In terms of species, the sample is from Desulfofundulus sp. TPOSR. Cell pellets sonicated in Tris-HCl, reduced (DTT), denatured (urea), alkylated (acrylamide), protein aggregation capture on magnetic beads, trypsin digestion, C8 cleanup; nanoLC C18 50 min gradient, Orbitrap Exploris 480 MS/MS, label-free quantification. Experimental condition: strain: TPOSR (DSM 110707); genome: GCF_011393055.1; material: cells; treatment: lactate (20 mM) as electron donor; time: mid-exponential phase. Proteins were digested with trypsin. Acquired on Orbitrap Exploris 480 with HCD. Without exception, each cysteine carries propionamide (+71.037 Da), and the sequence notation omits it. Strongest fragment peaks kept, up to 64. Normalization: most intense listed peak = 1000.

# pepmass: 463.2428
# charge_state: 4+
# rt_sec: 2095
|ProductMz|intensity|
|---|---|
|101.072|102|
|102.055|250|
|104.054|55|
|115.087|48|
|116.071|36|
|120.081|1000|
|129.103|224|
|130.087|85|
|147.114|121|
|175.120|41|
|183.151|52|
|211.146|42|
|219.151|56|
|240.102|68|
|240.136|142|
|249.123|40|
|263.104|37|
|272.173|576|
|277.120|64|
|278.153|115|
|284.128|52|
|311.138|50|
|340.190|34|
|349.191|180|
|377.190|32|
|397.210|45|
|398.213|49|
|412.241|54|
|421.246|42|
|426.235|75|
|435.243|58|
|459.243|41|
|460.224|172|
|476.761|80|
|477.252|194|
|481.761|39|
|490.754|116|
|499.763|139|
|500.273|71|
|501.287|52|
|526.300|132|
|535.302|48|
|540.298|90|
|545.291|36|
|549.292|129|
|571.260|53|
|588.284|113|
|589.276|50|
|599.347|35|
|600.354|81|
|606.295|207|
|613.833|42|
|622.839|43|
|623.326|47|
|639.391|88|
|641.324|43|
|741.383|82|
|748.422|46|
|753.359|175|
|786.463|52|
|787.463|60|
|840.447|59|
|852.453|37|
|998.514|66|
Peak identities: 101.072 is Imm-Q, 102.055 is a(1), 104.054 is Imm-M, 120.081 is Imm-F, 129.103 is y(1)-H2O, 130.087 is y(1)-NH3, 147.114 is y(1), 183.151 is int PL-CO, 211.146 is int PL, 240.136 is b(2)-H2O, 249.123 is int FE-CO, 277.120 is int FE, 278.153 is y(2), 340.190 is int PLE, 349.191 is y(3), 377.190 is y(6)^2+, 398.213 is b(4)-H2O, 426.235 is b(8)-H2O^2+, 435.243 is b(8)^2+, 459.243 is y(4)-H2O, 460.224 is y(4)-NH3, 477.252 is y(4), 490.754 is b(9)-H2O^2+, 499.763 is b(9)^2+, 526.300 is b(5)-H2O, 540.298 is b(10)-H2O^2+, 549.292 is b(10)^2+, 588.284 is y(5)-H2O, 589.276 is y(5)-NH3, 606.295 is y(5), 613.833 is b(11)-H2O^2+, 622.839 is b(11)^2+, 641.324 is b(6)-H2O, 753.359 is y(6), 852.453 is b(8)-NH3, 998.514 is b(9)
Potential peptides:
  EKTGKDPLEVFEQAMK [99%]
PTMs: none
Elemental formula: C81H132N20O27S
Calculated monoisotopic mass: 1848.9292 Da
Mass error: +7.0 ppm
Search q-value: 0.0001
Protein match: Small ribosomal subunit protein uS7 (rpsG, A0A1M6LYQ8)
Measured neutral mass: 1848.942 Da
Order not shown by the fragments: E1-L8